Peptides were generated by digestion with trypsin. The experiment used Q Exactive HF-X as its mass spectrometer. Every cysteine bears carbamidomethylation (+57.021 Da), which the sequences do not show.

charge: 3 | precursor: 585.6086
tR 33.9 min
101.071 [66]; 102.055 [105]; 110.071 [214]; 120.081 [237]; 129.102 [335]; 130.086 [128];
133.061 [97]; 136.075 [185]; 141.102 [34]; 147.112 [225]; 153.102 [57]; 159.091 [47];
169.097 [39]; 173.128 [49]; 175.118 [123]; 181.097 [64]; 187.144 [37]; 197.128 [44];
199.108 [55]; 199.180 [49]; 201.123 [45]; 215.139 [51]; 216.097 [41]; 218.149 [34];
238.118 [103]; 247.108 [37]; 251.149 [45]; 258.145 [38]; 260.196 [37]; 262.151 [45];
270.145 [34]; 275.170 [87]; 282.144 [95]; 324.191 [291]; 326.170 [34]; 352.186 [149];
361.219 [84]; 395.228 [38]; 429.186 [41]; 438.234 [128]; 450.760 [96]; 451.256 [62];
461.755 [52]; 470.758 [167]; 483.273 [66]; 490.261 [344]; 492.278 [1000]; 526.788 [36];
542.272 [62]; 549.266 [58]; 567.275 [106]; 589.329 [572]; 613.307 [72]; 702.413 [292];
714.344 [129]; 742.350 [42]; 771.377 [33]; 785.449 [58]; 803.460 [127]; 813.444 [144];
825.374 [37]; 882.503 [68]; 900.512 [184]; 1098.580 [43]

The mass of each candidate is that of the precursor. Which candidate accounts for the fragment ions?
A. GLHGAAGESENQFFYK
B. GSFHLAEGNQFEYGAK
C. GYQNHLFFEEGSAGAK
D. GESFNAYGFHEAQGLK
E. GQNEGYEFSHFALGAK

Answer: B

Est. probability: 99%
Peak labels: 147.112: y1; 218.149: y2; 275.170: y3; 438.234: y4; 567.275: y5; 714.344: y6; 429.186: b4; 542.272: b5; 613.307: b6; 742.350: b7; 129.102: y1-H2O; 130.086: y1-NH3; 201.123: y2-NH3; 258.145: y3-NH3; 549.266: y5-H2O; 825.374: y7-NH3; 101.071: immonium Q; 102.055: immonium E; 110.071: immonium H; 120.081: immonium F; 136.075: immonium Y